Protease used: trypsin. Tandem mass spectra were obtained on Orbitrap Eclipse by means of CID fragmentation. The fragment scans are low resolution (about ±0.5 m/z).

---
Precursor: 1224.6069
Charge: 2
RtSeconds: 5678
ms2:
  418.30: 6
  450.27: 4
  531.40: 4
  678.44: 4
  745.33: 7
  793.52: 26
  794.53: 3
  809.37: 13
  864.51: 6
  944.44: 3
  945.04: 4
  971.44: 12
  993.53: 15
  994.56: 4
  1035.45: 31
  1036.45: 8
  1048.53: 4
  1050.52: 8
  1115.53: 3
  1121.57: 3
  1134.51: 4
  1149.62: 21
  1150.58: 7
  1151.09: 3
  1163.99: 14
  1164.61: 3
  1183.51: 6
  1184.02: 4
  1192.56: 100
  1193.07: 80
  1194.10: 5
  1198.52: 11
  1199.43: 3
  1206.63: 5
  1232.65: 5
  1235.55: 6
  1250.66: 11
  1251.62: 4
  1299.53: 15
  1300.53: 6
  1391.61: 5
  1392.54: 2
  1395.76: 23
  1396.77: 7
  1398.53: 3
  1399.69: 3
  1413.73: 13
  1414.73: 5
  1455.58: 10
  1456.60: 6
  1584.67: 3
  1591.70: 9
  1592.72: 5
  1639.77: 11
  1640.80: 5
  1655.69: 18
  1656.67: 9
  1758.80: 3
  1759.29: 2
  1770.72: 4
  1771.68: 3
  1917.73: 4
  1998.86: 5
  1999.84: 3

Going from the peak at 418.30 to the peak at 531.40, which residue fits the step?
The gap amounts to 113.10; the matching residue is leucine or isoleucine (L/I) at residue mass 113.08.

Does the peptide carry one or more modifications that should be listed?
Yes. Modification list: a TMTpro tag on the N-terminus and oxidation on M16.

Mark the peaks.
- 450.27: y3
- 809.37: y6
- 1035.45: y8
- 1198.52: y9
- 1299.53: y10
- 1398.53: y11
- 1455.58: y12
- 1584.67: y13
- 1655.69: y14
- 1770.72: y15
- 1917.73: y16
- 418.30: b1
- 531.40: b2
- 678.44: b3
- 793.52: b4
- 864.51: b5
- 993.53: b6
- 1050.52: b7
- 1149.62: b8
- 1250.66: b9
- 1413.73: b10
- 1639.77: b12
- 1998.86: b15
- 1232.65: b9-H2O
- 1395.76: b10-H2O
- 1121.57: a8
- 794.53: b4 M+1
- 994.56: b6 M+1
- 1036.45: y8 M+1
- 1150.58: b8 M+1
- 1199.43: y9 M+1
- 1251.62: b9 M+1
- 1300.53: y10 M+1
- 1396.77: b10-H2O M+1
- 1399.69: y11 M+1
- 1414.73: b10 M+1
- 1456.60: y12 M+1
- 1640.80: b12 M+1
- 1656.67: y14 M+1
- 1771.68: y15 M+1
- 1999.84: b15 M+1

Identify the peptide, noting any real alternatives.
  (+304.21)-LLFDAEGVTYPEPFDM(+15.99)QR | 99%

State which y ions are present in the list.
y3, y6, y8, y9, y10, y11, y12, y13, y14, y15 and y16.

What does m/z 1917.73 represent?
m/z 1917.73 is identified as y16, representing the last 16 residues (FDAEGVTYPEPFDMQR), charge 1+.

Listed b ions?
b1, b2, b3, b4, b5, b6, b7, b8, b9, b10, b12 and b15.

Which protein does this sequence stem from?
Iron utilization protein (KY5_1423, A0A291Q3Y7), residues 52 to 69.